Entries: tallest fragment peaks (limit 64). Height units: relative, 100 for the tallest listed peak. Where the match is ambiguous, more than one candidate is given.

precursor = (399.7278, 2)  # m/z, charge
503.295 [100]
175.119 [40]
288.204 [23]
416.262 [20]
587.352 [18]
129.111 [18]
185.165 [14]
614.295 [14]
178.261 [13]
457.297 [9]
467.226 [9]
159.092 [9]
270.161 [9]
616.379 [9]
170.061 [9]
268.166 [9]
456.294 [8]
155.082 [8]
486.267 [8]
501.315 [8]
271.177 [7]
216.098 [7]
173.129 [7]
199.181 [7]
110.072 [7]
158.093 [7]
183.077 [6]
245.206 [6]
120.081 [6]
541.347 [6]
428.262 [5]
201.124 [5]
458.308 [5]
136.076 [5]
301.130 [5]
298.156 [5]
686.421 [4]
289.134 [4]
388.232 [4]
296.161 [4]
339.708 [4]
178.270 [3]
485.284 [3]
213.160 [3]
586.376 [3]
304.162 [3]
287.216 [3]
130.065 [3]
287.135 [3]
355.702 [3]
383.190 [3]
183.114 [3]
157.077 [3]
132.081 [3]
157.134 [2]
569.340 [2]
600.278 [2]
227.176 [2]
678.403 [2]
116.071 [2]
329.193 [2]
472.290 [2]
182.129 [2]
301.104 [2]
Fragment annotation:
y1: 175.119
y2: 288.204
y3: 416.262
y4: 503.295
y5: 616.379
b2: 183.077
b3: 296.161
b4: 383.190
y1-NH3: 158.093
y2-NH3: 271.177
y4-H2O: 485.284
y4-NH3: 486.267
a2: 155.082
a3: 268.166
internal-IS-CO: 173.129
internal-IS-H2O: 183.114
internal-IS: 201.124
internal-SQ: 216.098
Assignment: [Gln->pyro-Glu]-QAISQIR
Estimated probability: 99%
Chemical formula: C34H59N11O11 | Calculated monoisotopic mass: 797.4396 Da | Backbone bonds with an ion: 5 of 6 | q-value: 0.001 | Species: Rhizobium etli | Observed mass: 797.441 Da

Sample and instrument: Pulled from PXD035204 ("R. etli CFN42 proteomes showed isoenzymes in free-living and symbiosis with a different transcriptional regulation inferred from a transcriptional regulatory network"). The biological source of the sample is Rhizobium etli CFN 42. Conditions of this sample: strain: CFN42; material: free-living cells; setting: free-living culture; time: 6 h growth; medium: minimal medium with ammonium chloride and succinate. Protein cleavage by trypsin. Tandem mass spectra were obtained on LTQ by means of HCD fragmentation.